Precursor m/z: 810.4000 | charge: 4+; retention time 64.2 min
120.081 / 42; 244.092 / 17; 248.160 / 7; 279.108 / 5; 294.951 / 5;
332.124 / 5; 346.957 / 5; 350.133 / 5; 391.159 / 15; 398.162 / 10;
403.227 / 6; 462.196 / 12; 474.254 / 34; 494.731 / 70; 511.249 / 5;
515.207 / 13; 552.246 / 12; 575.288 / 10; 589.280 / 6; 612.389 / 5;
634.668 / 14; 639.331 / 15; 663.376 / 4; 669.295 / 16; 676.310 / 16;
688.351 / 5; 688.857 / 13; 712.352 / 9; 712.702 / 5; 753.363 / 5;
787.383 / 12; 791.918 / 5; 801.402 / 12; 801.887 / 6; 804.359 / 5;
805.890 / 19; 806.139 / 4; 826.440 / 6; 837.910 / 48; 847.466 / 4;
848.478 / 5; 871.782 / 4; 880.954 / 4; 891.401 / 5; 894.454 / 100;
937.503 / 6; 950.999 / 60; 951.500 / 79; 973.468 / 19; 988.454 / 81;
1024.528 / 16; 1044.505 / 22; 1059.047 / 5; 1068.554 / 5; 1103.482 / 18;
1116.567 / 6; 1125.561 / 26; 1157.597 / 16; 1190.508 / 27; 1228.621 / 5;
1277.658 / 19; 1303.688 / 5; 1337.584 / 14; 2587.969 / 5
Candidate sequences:
- LVHTTAIEHFQPNADLLFSDPSQSDPETK selected as M+1 90%
Mods: none
Cleavages seen: 13 of 28
From protein: F-BAR domain only protein 1 (FCHO1, O14526)
Protein positions: 680-708
Peak assignments:
894.454: b16++
988.454: y9
951.500: b17++ M+1
494.731: y9++
950.999: b17++
837.910: b15++
120.081: F immonium
474.254: y4
1190.508: y11
1125.561: b20++
1277.658: b11
805.890: p-NH3++++
1103.482: y10
669.295: y12++
1024.528: b18++
676.310: y6
639.331: b11++
1337.584: y12
515.207: int PSQSD
552.246: y10++
248.160: y2
1116.567: b20-H2O++
589.280: y5
511.249: int PNADL
804.359: y7
332.124: int FSD-H2O
891.401: y8
350.133: int FSD
1059.047: b19-H2O++
806.139: p-NH3++++ M+1
847.466: b8-H2O

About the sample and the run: Taxon: Homo sapiens. The protein sample was treated with trypsin for digestion. Fragmentation type: HCD.